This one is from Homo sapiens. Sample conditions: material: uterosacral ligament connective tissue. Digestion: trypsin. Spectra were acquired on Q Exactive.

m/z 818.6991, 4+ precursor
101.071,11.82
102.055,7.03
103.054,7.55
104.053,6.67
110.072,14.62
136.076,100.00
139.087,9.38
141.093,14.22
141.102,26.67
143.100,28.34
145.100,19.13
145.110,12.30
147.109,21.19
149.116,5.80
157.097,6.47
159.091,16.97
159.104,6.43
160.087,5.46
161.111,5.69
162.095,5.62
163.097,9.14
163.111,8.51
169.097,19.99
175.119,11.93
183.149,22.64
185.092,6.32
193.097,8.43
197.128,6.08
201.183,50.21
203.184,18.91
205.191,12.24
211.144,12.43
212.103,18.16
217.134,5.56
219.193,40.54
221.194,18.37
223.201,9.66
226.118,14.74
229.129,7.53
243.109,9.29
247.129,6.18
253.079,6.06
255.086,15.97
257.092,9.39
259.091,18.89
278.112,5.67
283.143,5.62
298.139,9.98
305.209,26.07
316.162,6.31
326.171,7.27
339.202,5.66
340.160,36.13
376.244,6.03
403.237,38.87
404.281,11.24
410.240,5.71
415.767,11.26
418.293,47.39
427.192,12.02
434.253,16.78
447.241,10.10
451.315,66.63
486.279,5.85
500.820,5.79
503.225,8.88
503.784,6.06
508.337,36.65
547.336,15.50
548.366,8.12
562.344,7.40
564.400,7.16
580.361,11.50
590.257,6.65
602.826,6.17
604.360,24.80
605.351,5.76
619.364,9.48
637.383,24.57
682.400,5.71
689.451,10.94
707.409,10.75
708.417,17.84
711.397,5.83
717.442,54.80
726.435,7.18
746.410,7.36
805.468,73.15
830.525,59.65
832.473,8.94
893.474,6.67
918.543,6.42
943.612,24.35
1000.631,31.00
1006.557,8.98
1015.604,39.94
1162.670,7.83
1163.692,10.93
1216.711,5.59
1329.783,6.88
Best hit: [+304.2054]-LEGLLLGYGSNVSPNQYFPLPAEGK[+304.2054]
Match probability: 0.99
PTMs: an iTRAQ 8-plex tag on the N-terminus and an iTRAQ 8-plex tag on K25 | Monoisotopic mass: 3270.7750 Da | Precursor mass error: -2.3 ppm | Matched intensity: 57% | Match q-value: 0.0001 | From protein: Target of Nesh-SH3 (ABI3BP, Q7Z7G0) | Species: Homo sapiens | Precursor neutral mass: 3270.767 Da | Residues the ladder does not order: G9-Y17, P19-L20
Ions assigned: 101.07 is imm. Q, 102.06 is imm. E, 136.08 is imm. Y, 141.10 is internal PA-CO, 157.10 is internal SP-CO, 169.10 is internal PA, 183.15 is internal PL-CO, 185.09 is internal SP, 211.14 is internal PL, 212.10 is internal PN, 243.11 is internal NQ, 278.11 is internal GYG, 298.14 is internal PAE, 305.21 is cleaved tag, 340.16 is internal PNQ, 403.24 is y5²⁺, 418.29 is b1, 427.19 is internal SPNQ, 451.32 is y1, 503.23 is internal PNQY, 508.34 is y2, 547.34 is b2, 604.36 is b3, 619.36 is y3-H2O, 637.38 is y3, 689.45 is a4, 708.42 is y4, 717.44 is b4, 805.47 is y5, 830.53 is b5, 943.61 is b6, 1000.63 is b7, 1015.60 is y7, 1162.67 is y8, 1163.69 is b8